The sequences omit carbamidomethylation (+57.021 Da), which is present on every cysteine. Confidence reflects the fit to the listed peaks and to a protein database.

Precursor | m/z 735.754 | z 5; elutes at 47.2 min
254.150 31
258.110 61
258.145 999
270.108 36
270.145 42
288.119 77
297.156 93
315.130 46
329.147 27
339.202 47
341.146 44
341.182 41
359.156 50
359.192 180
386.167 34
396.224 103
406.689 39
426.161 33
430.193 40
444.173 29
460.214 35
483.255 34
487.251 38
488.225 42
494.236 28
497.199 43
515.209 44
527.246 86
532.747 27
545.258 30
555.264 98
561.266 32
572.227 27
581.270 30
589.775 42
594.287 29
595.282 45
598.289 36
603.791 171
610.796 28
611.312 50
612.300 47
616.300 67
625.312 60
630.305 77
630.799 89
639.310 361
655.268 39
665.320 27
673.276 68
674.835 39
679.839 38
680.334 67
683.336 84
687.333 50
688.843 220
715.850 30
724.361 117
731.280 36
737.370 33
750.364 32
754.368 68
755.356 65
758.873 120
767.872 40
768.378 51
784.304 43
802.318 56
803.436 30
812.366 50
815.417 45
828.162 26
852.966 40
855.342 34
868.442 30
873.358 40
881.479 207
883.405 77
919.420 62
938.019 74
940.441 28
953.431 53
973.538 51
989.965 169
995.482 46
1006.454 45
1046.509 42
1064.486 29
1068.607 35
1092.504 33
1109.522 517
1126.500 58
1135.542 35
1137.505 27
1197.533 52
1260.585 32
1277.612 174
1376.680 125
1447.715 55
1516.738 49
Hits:
1) GVTVITHGDDNPAVASISQPAGAVSEAAEGGEAAGETPAA - very likely
Molecular formula: C153H244N44O61
Matched intensity: 62%
Bonds covered: 11 of 39
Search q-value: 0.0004
Matched peaks: 258.110: internal AEG, 258.145: b3, 270.108: internal SEA-18, 270.145: internal TPA, 288.119: internal SEA, 297.156: internal QPA, 315.130: internal AEGG, 329.147: internal AAEG, 339.202: b4-18, 341.182: y4-18, 359.156: internal SEAA, 359.192: y4, 396.224: internal PAGAV, 483.255: internal PAGAVS, 527.246: y6-18, 545.258: y6, 555.264: b11^2, 595.282: b12-17^2, 598.289: y7-18, 603.791: b12^2, 630.305: b13-18^2, 630.799: b13-17^2, 639.310: b13^2, 679.839: b14-18^2, 680.334: b14-17^2, 687.333: y8, 688.843: b14^2, 715.850: b15-17^2, 724.361: b15^2, 758.873: b16-18^2, 767.872: b16^2, 768.378: b16^2 M+1, 815.417: b17-18^2, 995.482: b10, 1092.504: b11-17, 1109.522: b11, 1260.585: b13-17, 1277.612: b13, 1376.680: b14, 1447.715: b15, 1516.738: b16-18

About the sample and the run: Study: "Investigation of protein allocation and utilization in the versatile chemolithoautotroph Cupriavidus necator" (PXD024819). Derived from Cupriavidus necator H16. Digestion of the proteins employed trypsin. Data were collected with HCD fragmentation on Q Exactive HF.